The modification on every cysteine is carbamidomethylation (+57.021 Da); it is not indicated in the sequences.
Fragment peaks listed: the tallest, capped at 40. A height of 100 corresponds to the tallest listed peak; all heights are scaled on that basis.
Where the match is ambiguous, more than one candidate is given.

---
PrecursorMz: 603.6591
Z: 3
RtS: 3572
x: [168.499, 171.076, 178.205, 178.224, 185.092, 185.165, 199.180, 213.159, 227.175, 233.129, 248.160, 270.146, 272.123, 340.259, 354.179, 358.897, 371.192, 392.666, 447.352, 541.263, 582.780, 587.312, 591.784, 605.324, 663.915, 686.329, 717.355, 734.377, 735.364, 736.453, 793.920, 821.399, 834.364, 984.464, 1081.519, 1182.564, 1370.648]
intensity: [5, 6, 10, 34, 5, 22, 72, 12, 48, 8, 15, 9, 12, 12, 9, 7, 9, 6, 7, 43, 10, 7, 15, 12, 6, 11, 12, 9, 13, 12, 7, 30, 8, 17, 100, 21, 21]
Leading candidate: LLIVSTTPYSEK(gg)DTK
ID confidence: 0.99
Mods: a diglycine remnant of ubiquitin on K12
Monoisotopic mass: 1807.9567 Da
Precursor mass error: -0.7 ppm
Bond coverage: 10 of 14
Species: Homo sapiens
Interpreted peaks: 185.165 [internal IV-CO], 199.180 [a2], 213.159 [internal IV], 227.175 [b2], 248.160 [y2], 340.259 [b3], 541.263 [y8 2+], 582.780 [y9-H2O 2+], 587.312 [y4-H2O], 591.784 [y9 2+], 605.324 [y4], 734.377 [y5], 735.364 [y12 2+], 821.399 [y6], 834.364 [internal PYSEK(gg)D], 984.464 [y7], 1081.519 [y8], 1182.564 [y9], 1370.648 [y11]

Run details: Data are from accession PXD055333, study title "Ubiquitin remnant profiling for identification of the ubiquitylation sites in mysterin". The sample was prepared from Homo sapiens. Sample conditions: strain: HEK293T; material: cells; genotype: mysterin RING finger mutant (H4014N) overexpression; extract: K-ε-GG ubiquitin remnant peptide enrichment. The protease here was trypsin. Mass spectrometer: Orbitrap Fusion Lumos. Fragmentation method: HCD.